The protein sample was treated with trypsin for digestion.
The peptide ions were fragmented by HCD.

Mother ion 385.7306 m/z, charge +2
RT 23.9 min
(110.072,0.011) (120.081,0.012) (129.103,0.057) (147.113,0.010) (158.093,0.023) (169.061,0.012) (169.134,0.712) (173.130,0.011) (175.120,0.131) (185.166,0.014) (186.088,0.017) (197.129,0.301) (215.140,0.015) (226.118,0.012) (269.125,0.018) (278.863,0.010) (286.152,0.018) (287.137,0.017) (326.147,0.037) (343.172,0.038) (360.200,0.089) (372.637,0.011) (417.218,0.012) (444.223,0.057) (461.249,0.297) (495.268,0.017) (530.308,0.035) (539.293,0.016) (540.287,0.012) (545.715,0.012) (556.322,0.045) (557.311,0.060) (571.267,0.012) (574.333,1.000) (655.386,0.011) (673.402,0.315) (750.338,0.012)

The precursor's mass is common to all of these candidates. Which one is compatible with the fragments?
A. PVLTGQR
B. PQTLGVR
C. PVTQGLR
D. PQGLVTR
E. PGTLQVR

PVLTGQR, labeled A.

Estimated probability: 99%
Assignments:
y1 175.12
y3 360.20
y4 461.25
y5 574.33
y6 673.40
b2 197.13
y1-NH3 158.09
y2-NH3 286.15
y3-NH3 343.17
y4-NH3 444.22
y5-H2O 556.32
y5-NH3 557.31
y6-H2O 655.39
a2 169.13
internal GQ 186.09
internal LT 215.14
internal TGQ-H2O 269.13
internal TGQ 287.14